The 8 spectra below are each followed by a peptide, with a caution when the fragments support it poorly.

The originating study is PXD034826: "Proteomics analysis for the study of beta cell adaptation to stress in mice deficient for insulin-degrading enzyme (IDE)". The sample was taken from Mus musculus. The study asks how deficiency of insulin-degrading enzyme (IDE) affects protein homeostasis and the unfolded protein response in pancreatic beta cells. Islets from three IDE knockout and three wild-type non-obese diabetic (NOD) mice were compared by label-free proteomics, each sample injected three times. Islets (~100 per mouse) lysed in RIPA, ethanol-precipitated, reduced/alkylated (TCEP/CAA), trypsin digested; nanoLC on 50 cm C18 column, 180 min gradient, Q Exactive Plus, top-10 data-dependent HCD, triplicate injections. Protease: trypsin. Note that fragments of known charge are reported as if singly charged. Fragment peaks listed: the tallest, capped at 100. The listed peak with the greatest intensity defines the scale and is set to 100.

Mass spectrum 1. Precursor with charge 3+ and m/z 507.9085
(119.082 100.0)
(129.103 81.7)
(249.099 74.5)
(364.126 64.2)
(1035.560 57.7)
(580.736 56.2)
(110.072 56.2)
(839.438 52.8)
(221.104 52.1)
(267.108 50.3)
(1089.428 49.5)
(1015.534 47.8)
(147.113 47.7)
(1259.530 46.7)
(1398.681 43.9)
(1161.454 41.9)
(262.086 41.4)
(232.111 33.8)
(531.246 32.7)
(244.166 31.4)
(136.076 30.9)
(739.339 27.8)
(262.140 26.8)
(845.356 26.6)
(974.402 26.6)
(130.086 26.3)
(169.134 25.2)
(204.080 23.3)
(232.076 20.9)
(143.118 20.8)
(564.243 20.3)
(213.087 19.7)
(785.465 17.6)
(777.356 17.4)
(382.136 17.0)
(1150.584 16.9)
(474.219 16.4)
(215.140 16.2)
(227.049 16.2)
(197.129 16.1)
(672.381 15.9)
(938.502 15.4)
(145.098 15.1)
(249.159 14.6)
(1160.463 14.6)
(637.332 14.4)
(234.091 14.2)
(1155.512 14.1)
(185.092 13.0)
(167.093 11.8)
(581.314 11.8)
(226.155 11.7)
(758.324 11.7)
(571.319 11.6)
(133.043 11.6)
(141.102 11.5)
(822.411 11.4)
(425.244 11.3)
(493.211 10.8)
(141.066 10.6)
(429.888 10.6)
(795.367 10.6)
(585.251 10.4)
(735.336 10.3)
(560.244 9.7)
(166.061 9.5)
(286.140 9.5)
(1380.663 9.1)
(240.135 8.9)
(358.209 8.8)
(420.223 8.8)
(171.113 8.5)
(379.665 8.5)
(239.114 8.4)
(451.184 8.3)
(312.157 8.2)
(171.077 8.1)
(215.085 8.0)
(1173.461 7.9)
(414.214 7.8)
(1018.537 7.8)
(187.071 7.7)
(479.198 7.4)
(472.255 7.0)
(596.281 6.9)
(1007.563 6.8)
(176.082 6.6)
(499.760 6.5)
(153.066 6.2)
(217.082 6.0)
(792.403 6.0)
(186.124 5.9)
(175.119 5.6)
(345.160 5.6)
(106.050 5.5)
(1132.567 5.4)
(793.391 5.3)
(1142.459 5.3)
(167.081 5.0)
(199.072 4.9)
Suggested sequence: unassigned

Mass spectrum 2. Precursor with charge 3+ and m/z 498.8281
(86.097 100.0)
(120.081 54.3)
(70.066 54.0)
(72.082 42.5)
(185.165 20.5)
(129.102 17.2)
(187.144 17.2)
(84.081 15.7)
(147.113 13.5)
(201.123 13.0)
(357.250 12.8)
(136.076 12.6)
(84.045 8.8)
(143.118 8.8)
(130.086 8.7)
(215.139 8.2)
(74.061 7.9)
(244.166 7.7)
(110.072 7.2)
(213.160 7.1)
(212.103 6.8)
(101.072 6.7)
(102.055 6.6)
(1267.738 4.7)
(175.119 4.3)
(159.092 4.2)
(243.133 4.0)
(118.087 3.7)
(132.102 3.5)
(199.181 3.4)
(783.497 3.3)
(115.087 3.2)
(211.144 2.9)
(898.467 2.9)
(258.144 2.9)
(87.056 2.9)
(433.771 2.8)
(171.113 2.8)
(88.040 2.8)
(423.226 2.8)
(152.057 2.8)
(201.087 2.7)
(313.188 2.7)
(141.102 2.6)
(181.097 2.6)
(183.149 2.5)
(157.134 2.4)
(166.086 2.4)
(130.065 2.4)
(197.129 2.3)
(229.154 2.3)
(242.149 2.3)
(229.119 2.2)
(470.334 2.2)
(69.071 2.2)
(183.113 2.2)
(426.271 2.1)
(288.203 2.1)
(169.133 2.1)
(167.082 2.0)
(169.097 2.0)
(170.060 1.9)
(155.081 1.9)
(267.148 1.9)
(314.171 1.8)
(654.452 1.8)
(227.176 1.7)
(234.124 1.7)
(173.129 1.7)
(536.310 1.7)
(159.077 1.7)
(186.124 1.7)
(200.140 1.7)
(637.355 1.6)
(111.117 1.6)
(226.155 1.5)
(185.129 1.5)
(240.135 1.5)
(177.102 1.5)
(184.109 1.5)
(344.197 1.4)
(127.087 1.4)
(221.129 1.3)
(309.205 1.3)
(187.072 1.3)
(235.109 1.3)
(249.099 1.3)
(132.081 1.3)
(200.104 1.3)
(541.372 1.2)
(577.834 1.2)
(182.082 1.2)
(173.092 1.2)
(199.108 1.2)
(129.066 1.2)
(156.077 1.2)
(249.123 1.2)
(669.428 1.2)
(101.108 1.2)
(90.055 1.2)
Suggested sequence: not identified

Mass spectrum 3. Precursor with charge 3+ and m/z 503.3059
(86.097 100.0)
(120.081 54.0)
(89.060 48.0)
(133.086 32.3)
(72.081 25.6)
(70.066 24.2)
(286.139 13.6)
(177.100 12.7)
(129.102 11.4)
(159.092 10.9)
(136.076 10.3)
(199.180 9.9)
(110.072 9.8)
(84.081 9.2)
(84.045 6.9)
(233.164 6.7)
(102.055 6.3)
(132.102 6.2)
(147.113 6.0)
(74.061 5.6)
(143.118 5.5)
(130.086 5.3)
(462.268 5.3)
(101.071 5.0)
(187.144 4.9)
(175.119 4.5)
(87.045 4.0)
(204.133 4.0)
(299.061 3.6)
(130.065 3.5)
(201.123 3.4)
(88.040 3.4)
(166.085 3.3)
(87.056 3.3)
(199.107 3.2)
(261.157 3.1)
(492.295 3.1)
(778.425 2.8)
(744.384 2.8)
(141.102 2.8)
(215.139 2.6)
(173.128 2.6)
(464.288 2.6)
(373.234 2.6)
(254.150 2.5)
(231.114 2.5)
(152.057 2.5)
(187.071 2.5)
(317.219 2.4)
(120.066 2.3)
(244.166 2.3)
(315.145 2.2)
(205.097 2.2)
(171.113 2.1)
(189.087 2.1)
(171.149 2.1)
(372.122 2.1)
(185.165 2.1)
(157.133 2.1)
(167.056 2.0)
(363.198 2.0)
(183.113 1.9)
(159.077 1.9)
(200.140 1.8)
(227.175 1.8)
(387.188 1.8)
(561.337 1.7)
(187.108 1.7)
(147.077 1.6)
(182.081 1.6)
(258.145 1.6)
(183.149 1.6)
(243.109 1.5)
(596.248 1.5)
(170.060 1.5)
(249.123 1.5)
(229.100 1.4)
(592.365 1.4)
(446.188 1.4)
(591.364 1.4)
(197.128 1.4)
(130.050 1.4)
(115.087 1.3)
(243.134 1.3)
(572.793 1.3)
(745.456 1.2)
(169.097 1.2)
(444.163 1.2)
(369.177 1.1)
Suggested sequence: no peptide assigned

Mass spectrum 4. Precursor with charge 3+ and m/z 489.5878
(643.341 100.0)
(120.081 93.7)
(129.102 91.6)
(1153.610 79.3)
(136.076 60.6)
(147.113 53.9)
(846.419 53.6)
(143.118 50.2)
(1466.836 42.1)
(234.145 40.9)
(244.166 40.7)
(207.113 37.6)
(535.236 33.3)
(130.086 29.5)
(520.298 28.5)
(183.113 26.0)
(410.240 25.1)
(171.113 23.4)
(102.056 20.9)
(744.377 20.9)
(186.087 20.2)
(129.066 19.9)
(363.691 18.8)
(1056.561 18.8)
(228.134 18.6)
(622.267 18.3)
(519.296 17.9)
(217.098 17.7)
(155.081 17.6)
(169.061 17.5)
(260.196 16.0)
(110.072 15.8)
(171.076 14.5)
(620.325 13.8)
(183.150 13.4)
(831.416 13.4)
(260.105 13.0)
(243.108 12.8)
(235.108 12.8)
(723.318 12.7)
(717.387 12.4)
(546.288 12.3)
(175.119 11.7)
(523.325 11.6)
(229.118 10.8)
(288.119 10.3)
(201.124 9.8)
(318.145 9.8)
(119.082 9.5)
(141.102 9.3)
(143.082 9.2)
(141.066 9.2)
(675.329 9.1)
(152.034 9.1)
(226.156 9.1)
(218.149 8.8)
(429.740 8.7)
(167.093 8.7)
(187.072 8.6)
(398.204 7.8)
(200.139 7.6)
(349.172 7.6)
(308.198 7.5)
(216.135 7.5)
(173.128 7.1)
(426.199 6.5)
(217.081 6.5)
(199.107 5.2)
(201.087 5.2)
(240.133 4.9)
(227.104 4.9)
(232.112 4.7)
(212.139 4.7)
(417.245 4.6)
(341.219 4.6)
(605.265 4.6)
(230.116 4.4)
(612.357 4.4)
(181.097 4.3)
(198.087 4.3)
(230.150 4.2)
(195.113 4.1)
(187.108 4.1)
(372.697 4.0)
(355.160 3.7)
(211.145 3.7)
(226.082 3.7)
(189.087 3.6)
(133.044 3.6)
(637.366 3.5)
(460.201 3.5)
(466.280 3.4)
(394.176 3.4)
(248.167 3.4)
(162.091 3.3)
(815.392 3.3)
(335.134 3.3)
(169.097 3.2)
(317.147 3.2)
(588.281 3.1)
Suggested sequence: GQGAPPLPESEKEK
Probability correct: 99%
Could also be: none
Mods: none; Formula: C63H103N17O23; Monoisotopic mass: 1465.7413 Da; Intensity explained: 25%; Residues the ladder does not order: G1-Q2, P6-L7, P8-E9, S10-E13
Assignments:
y1 +K 147.113
y5 620.325
y7 +PE 846.419
y9 +PL 1056.561
y10 +P 1153.610
b2 +GQ 186.087
b3 +G 243.108
y1-18 129.102
y1-17 130.086
b2-17 169.061
b3-17 226.082
b5-17 394.176
E immonium 102.056

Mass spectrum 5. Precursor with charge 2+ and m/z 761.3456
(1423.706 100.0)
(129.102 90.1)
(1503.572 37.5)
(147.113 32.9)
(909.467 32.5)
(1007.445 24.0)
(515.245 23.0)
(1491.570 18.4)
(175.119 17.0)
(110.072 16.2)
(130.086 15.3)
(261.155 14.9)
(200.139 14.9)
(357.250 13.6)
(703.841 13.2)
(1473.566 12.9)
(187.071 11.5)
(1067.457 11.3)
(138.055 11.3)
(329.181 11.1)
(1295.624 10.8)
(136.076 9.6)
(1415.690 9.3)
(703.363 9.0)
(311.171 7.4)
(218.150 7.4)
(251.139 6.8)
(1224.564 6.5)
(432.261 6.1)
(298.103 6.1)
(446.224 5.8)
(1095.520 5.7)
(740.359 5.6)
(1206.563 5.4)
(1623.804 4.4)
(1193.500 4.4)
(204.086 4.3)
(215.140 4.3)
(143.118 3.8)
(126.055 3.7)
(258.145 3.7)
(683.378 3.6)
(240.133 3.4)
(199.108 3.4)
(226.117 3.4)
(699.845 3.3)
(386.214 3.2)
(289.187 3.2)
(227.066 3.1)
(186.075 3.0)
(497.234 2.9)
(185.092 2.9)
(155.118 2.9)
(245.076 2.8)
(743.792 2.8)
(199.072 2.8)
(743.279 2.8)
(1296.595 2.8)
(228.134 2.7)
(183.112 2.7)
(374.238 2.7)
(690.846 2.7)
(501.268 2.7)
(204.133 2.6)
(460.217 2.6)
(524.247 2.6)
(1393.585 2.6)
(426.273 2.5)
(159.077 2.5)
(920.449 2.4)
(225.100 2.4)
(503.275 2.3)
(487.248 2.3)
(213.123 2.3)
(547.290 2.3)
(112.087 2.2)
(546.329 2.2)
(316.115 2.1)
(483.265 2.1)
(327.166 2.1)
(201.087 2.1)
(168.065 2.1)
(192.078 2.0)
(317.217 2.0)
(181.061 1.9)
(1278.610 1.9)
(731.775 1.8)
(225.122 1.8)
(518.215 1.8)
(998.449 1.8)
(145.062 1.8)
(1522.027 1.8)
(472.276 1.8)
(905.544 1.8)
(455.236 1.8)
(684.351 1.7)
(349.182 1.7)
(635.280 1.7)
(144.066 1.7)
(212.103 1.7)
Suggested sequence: unassigned

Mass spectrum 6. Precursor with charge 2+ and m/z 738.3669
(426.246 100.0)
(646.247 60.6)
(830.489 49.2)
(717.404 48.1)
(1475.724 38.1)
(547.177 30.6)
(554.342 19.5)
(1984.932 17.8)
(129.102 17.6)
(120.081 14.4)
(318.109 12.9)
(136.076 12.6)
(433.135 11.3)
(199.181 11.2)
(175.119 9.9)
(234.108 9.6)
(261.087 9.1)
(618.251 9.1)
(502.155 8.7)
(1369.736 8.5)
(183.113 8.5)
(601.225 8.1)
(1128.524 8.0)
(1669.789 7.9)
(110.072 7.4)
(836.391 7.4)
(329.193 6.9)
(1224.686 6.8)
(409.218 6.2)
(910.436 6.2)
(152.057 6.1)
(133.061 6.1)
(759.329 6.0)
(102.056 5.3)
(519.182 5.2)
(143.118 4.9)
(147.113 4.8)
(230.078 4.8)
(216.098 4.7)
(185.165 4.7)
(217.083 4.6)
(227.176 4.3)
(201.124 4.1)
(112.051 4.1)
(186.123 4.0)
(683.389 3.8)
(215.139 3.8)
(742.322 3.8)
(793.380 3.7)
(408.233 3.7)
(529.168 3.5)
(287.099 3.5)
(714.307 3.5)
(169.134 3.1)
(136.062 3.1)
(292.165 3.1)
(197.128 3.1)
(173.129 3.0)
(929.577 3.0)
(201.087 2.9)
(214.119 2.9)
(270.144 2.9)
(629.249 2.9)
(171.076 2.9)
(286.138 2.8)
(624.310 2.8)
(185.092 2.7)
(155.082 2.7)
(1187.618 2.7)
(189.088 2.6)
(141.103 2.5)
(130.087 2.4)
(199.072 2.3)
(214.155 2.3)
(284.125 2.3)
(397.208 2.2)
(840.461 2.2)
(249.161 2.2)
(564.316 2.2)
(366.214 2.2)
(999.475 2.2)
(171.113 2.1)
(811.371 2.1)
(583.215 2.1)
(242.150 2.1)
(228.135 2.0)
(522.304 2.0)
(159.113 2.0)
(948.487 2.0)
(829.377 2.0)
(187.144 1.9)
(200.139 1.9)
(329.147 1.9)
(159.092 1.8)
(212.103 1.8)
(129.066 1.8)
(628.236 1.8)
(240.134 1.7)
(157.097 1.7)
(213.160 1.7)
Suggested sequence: not identified

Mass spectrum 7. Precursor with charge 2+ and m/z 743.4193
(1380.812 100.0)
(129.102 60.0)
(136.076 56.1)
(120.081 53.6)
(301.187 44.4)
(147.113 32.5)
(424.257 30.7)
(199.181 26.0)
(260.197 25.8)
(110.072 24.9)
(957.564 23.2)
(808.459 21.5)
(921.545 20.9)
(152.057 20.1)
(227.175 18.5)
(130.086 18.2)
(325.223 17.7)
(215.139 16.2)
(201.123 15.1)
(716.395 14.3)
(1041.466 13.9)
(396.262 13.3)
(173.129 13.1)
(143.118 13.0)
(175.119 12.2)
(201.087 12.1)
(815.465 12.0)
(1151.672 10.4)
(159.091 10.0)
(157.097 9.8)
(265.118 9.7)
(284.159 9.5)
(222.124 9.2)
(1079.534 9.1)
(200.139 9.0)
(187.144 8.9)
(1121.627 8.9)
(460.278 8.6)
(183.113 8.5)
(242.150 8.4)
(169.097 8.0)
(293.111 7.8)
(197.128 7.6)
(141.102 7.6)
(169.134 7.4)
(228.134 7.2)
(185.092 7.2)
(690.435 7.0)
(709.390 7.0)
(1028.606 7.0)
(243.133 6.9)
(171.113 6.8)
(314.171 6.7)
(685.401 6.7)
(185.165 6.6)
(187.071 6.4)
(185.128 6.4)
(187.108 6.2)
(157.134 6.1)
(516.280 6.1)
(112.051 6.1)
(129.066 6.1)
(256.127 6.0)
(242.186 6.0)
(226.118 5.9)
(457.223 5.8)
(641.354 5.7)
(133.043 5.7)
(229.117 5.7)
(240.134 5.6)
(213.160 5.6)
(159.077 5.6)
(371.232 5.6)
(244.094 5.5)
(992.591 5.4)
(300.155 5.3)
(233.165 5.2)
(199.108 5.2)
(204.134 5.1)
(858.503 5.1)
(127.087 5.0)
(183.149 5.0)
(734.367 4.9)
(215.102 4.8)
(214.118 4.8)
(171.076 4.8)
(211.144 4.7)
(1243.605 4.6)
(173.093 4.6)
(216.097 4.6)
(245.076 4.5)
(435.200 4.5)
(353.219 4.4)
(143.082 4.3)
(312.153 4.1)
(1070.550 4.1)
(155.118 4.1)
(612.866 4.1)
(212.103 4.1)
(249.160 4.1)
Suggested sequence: unknown

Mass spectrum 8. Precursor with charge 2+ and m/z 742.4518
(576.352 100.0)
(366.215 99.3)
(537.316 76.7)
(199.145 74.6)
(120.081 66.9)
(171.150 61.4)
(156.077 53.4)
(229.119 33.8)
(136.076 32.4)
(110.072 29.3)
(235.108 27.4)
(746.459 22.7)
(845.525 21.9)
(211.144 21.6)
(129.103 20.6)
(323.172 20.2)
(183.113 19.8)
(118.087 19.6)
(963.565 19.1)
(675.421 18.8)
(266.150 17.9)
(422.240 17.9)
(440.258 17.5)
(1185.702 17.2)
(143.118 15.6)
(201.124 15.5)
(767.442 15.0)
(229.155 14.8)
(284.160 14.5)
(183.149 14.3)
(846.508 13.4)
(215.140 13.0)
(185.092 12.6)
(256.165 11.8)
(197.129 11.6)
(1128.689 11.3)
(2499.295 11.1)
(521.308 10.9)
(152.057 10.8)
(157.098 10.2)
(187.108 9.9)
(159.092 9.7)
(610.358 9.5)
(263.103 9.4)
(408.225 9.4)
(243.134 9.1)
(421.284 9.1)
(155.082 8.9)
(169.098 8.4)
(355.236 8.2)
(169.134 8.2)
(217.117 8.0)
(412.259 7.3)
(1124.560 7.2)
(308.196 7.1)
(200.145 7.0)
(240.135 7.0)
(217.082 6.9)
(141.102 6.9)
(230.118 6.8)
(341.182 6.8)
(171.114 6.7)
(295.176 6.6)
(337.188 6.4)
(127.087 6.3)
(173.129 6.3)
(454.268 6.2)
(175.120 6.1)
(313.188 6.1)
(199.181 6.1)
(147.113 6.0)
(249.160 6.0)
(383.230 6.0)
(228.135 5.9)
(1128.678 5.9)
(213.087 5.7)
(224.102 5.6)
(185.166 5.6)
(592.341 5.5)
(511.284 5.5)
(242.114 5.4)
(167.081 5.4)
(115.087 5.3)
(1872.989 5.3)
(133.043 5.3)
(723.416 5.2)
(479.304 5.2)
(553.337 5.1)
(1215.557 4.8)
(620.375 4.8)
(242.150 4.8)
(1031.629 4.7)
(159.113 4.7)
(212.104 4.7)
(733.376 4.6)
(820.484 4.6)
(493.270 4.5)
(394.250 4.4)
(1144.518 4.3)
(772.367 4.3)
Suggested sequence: not identified